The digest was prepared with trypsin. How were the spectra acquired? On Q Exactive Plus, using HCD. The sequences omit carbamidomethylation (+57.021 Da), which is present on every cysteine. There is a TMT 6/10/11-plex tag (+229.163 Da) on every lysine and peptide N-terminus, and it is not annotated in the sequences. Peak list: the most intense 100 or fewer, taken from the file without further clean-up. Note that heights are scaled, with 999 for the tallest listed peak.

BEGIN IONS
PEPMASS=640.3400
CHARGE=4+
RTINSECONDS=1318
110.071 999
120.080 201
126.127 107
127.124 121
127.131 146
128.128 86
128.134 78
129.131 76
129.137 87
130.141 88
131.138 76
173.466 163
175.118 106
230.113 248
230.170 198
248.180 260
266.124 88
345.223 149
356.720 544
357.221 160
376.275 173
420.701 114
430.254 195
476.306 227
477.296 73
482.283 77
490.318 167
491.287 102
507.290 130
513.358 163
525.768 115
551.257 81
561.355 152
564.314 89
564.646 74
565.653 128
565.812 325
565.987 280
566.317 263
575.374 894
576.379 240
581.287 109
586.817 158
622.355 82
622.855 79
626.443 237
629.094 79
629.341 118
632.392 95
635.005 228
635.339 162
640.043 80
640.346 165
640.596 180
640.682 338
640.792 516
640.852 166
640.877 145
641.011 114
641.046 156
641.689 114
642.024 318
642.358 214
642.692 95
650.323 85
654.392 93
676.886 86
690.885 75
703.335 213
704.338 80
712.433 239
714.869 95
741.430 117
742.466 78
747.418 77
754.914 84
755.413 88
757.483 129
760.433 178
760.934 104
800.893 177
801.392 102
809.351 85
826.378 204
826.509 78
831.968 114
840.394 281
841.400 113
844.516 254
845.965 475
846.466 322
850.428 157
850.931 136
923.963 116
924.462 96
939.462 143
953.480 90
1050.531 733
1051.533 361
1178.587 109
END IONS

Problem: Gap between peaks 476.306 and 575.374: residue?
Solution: A difference of 99.068 is observed; it matches valine (V), residue mass 99.068.

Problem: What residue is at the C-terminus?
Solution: Arginine (R)

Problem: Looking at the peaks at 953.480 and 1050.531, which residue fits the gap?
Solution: The observed gap, 97.051, agrees with the residue mass of proline (P), 97.053.

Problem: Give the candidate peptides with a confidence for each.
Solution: FVVHFVGDLHQPLHNEDVAR - 99%

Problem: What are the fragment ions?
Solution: immonium H at 110.071, b3 at 575.374, y9 at 1050.531, b4^2 at 356.720, y9 isotope at 1051.533, b8^2 at 565.812, y7 at 840.394, b8^2 isotope at 566.317, b3 isotope at 576.379, b4 at 712.433, b2 at 476.306, y6 at 703.335, immonium F at 120.080, cleaved tag at 230.170, b5^2 at 430.254, y14^2 at 800.893, b4^2 isotope at 357.221, y15^2 at 850.428, y3 at 345.223, reporter at 127.131, y15^2 isotope at 850.931, reporter at 127.124, y16^2 at 923.963, y9^2 at 525.768, y7^2 at 420.701, y7 isotope at 841.400, y10 at 1178.587, y10-NH3^2 at 581.287, reporter at 126.127, y1 at 175.118, y14^2 isotope at 801.392, y16^2 isotope at 924.462, y12^2 at 714.869, y8 at 953.480, internal HQ at 266.124, b11^2 isotope at 755.413, reporter at 130.141, reporter at 129.137, reporter at 128.128, b11^2 at 754.914, b9^2 at 622.355, y6 isotope at 704.338, b9^2 isotope at 622.855, reporter at 128.134, reporter at 131.138, reporter at 129.131, b10^2 at 690.885

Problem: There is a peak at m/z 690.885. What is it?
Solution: m/z 690.885 corresponds to b10^2, i.e. the first 10 residues (FVVHFVGDLH), charge 2+.

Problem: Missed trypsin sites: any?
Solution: Zero.

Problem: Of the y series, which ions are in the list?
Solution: y1, y3, y6, y7, y8, y9, y10, y12, y14, y15 and y16.